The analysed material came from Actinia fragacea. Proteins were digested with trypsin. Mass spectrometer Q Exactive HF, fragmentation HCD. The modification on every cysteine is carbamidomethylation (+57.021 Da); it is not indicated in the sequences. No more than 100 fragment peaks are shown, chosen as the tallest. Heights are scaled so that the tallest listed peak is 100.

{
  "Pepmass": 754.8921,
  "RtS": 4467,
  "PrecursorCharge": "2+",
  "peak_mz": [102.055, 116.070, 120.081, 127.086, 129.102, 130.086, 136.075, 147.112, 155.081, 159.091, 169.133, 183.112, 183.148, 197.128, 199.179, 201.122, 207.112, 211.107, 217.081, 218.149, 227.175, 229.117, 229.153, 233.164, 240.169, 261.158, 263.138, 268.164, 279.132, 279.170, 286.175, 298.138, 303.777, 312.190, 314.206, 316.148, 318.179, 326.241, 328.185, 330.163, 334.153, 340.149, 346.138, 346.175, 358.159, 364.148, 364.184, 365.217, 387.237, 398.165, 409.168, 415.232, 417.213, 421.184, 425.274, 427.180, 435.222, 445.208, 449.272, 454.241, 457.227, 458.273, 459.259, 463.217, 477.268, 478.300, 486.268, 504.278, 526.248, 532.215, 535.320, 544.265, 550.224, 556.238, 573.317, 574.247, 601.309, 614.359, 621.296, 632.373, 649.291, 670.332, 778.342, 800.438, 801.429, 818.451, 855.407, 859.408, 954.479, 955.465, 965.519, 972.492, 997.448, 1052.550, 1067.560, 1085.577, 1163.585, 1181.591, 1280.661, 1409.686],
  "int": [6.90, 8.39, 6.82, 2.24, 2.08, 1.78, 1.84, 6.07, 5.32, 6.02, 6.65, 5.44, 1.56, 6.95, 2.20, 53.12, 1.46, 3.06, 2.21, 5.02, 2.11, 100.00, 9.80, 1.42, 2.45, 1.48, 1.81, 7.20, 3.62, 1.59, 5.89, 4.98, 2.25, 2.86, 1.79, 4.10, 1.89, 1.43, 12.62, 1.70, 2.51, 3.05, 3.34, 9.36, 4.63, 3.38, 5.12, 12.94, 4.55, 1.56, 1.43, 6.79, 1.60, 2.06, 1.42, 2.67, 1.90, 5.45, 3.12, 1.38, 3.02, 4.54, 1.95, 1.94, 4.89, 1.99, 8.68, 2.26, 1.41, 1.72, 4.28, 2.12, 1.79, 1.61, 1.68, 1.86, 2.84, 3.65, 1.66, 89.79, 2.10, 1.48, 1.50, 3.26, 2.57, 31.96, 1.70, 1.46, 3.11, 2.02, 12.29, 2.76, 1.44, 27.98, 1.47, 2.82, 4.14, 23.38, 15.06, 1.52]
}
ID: VEVESFWPGLFAK (confident, 99%)
Theoretical neutral mass: 1507.7711 Da
Precursor mass error: -1.0 ppm
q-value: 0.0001
Protein match: Large ribosomal subunit protein P1 (LOC116286508, A0A6P8H8Z8)
Observed mass: 1507.770 Da
Termini: one end was not made by the enzyme
Fragment annotation:
Imm-E: 102.055
Imm-F: 120.081
internal-PG-CO: 127.086
y1-H2O: 129.102
y1-NH3: 130.086
y1: 147.112
internal-PG: 155.081
Imm-W: 159.091
a2: 201.122
b2-H2O: 211.107
internal-ES: 217.081
y2: 218.149
b2: 229.117
internal-LF-CO: 233.164
internal-LF: 261.158
internal-PGL: 268.164
internal-VES-H2O: 298.138
internal-VES: 316.148
internal-GLF: 318.179
b3: 328.185
internal-FW: 334.153
internal-EVE-H2O: 340.149
internal-ESF-H2O: 346.138
internal-EVE: 358.159
internal-ESF: 364.148
y3: 365.217
internal-PGLF: 415.232
internal-SFW: 421.184
internal-WPGL: 454.241
b4: 457.227
internal-VESF: 463.217
y4: 478.300
internal-PGLFA: 486.268
b5-H2O: 526.248
y5: 535.320
internal-ESFW: 550.224
y6: 632.373
y7-NH3: 801.429
y7: 818.451
y8: 965.519
y9: 1052.550
y10-H2O: 1163.585
y10: 1181.591
y11: 1280.661